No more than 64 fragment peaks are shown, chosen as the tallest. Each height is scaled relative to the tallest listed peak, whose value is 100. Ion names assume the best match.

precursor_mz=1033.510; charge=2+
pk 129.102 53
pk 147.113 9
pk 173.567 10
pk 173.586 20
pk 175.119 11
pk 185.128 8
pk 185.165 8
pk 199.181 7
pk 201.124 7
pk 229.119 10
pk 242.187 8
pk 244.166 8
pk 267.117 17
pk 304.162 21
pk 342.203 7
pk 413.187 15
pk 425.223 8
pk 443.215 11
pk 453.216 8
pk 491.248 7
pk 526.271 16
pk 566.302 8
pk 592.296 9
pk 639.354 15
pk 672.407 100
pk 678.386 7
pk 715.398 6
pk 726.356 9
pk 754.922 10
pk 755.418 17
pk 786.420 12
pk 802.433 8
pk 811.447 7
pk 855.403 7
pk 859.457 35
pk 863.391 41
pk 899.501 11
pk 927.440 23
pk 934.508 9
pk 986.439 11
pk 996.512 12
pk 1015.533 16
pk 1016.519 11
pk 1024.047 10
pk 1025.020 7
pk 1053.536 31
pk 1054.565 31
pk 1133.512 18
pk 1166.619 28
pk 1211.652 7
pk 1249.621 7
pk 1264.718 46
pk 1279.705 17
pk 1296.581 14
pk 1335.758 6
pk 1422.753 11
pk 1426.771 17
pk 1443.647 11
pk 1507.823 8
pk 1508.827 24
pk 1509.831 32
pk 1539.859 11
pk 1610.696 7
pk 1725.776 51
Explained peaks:
y_1+: 175.12
y_2+: 304.16
y_6+: 726.36
y_7+: 855.40
y_8+: 986.44
y_9+: 1133.51
y_10+: 1296.58
y_11+: 1443.65
y_15+: 1725.78
y_15++: 863.39
y_16++: 927.44
b_11+: 1211.65
y_14-H2O+: 1610.70
a_2+: 185.17
precursor-NH3++: 1025.02
Best match: VLKPGGAFYFMEHVADER
Est. probability: 0.99
Close rivals: nothing close
Molecular formula: C95H140N24O26S
Monoisotopic mass: 2065.0091 Da
Share of listed intensity explained: 23%
Bond coverage: 10 of 17
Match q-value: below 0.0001
Organism: Mus musculus
Neutral mass: 2065.005 Da

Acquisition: The sample analysed here came from Mus musculus. Recorded for this sample: material: lacrimal gland; strain: BALB/c; health: healthy control; time: 38 weeks of age; extract: urea lysate, S-Trap tryptic digest. The protein sample was treated with trypsin for digestion. Fragmentation: HCD; instrument: Orbitrap Fusion ETD.